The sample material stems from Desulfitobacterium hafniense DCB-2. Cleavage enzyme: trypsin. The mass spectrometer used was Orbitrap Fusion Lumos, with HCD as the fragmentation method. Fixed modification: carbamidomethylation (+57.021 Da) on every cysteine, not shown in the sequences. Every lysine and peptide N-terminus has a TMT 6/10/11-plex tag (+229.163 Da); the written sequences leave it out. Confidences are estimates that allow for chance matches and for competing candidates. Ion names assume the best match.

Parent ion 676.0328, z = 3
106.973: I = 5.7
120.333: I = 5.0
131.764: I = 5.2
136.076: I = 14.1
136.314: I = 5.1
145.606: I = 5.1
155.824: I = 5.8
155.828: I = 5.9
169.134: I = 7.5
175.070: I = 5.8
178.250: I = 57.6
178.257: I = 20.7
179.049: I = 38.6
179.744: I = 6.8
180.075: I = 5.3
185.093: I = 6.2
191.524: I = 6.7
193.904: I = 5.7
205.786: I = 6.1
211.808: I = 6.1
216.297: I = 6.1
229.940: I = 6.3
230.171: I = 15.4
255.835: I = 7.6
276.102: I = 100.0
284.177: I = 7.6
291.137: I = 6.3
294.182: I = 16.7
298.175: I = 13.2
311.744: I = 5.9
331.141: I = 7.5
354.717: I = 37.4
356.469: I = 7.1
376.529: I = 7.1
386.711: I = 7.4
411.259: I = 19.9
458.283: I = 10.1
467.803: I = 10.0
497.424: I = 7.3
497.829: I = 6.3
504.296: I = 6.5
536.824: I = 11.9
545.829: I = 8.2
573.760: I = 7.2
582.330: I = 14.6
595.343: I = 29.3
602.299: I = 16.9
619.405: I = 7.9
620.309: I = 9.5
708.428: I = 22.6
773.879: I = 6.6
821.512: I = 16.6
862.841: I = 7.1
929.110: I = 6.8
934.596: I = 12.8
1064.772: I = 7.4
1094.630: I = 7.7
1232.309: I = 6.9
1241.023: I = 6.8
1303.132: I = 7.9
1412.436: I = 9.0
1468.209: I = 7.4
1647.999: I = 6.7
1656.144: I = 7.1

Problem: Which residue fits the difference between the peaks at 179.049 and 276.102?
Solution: gap=97.053; residue=proline (P); residue mass=97.053

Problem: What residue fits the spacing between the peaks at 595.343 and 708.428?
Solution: The observed gap, 113.085, agrees with the residue mass of leucine or isoleucine (L/I), 113.084.

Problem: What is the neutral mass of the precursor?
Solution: Subtract 1.00728 from the m/z and multiply the result by 3: 2025.077 Da.

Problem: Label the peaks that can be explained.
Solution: imm Y at 136.076, y1 at 179.049, internal SP at 185.093, tag ion at 230.171, y2 at 276.102, internal PPV at 294.182, b3^2+ at 298.175, b4^2+ at 354.717, b5^2+ at 411.259, b2 at 458.283, b6^2+ at 467.803, b8-H2O^2+ at 582.330, b3 at 595.343, b4 at 708.428, b5 at 821.512, b6 at 934.596, b7 at 1094.630

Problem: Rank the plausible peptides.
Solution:
- EVHLLICSPPVLYPC - firm